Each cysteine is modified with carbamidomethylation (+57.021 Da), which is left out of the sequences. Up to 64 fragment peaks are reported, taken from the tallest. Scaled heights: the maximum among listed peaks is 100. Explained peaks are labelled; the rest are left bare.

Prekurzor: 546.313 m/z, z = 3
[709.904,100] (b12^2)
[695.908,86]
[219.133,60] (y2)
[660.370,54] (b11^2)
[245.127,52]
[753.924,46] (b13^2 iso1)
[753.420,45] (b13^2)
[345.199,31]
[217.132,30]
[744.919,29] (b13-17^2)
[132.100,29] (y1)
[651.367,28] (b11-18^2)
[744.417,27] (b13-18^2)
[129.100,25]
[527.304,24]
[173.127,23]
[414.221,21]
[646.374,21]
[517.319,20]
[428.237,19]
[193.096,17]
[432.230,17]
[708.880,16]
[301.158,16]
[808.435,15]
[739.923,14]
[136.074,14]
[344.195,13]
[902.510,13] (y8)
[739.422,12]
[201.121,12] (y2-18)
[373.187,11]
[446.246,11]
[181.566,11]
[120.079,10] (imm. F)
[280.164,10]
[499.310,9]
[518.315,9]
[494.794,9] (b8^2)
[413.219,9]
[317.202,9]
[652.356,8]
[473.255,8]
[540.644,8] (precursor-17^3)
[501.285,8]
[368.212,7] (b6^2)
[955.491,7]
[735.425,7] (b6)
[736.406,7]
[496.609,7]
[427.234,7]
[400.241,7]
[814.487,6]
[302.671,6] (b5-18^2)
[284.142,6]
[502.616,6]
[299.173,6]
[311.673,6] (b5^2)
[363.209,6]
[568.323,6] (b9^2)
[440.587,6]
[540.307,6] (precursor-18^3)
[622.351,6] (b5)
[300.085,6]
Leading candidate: HRQLSLPRFPSVSL (prob. 99%)
Modified residues: none
Formula: C74H121N23O19
Calculated mass: 1635.9209 Da
Matched intensity: 44%
Cleavages seen: 7 of 13
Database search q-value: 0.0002
Protein match: Proline-rich protein 4 (PRR4, Q16378)
Position in protein: 99-112
Measured neutral mass: 1635.917 Da

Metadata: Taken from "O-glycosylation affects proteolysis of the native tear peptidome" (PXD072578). The sample derives from Homo sapiens. Sample conditions: material: tear fluid; extract: endogenous peptides (10 kDa filtrate). No protease was added before measurement. MS instrument: Orbitrap Eclipse | fragmentation: HCD.